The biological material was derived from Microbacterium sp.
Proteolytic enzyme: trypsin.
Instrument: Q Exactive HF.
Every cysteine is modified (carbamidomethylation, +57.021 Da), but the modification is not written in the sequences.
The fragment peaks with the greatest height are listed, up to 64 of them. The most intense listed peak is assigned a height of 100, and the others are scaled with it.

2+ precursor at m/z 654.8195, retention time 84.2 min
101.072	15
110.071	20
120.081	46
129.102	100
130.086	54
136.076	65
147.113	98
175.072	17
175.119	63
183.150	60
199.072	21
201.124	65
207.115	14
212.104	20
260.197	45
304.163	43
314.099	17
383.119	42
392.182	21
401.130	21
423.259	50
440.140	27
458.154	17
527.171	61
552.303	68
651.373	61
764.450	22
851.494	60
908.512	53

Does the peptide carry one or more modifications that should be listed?
Yes. Modification entry: cyclisation to pyroglutamate on the N-terminus.

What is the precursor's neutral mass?
The value is 1307.624 Da, the product of (m/z − 1.00728) and 2.

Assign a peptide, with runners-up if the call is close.
1. (pyro)-QSDSGSLVEYLK (prob. 99%)

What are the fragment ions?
{"129.102": "y1-H2O", "147.113": "y1", "552.303": "y4", "136.076": "imm(Y)", "201.124": "internal SL", "527.171": "b6-H2O", "651.373": "y5", "851.494": "y7", "130.086": "y1-NH3", "908.512": "y8", "423.259": "y3", "260.197": "y2", "383.119": "b4-H2O", "440.140": "b5-H2O", "764.450": "y6", "199.072": "b2", "401.130": "b4", "392.182": "internal VEY", "458.154": "b5", "314.099": "b3", "101.072": "imm(Q)"}